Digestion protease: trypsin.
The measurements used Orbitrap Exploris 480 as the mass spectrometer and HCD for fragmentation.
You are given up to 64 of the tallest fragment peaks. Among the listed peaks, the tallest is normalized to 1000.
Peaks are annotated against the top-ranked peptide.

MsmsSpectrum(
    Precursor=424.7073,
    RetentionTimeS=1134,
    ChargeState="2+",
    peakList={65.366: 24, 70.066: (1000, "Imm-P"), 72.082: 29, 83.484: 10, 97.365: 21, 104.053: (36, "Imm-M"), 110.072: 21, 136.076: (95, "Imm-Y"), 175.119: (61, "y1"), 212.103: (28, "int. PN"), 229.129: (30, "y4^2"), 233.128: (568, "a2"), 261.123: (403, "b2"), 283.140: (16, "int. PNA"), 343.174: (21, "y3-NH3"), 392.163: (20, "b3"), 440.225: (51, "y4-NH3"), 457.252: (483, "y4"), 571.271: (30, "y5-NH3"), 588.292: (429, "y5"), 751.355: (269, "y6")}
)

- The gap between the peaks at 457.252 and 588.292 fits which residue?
  The difference is 131.040, which corresponds to methionine (M), residue mass 131.040.

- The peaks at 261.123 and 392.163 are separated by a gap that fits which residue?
  For a gap of 131.040, the match is methionine (M), with residue mass 131.040.

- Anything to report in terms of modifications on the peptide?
  None.

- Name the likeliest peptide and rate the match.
  PYMPNAR (probable, 95%)